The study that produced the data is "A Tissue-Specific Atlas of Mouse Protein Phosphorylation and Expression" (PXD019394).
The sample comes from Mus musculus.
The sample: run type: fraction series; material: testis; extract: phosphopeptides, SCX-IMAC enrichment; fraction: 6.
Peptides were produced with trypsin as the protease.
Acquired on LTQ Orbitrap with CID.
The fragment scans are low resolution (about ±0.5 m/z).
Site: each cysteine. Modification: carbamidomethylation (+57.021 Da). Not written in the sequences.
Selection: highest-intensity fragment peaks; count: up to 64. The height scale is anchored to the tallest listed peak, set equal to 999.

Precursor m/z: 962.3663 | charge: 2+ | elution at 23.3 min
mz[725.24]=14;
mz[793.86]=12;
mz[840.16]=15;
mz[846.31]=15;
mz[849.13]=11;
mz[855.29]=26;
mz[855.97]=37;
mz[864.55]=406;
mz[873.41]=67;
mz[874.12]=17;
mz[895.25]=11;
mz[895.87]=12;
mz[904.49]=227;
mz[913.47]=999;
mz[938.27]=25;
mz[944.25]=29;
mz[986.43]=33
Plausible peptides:
  (pyro)-QKS(ph)VSDDDS(ph)EETQKGK	0.20
  (pyro)-QKSVS(ph)DDDS(ph)EETQKGK	0.15
  (pyro)-QKS(ph)VSDDDSEET(ph)QKGK	0.10
  (pyro)-QKSVS(ph)DDDSEET(ph)QKGK	0.10
The site of the modification is ambiguous.
Explained peaks for the leading candidate:
mz[725.24]=14 = b(7)-98;
mz[793.86]=12 = ?;
mz[840.16]=15 = ?;
mz[846.31]=15 = ?;
mz[849.13]=11 = ?;
mz[855.29]=26 = ?;
mz[855.97]=37 = ?;
mz[864.55]=406 = ?;
mz[873.41]=67 = ?;
mz[874.12]=17 = ?;
mz[895.25]=11 = ?;
mz[895.87]=12 = ?;
mz[904.49]=227 = ?;
mz[913.47]=999 = parent-98^2;
mz[938.27]=25 = b(8);
mz[944.25]=29 = ?;
mz[986.43]=33 = y(8)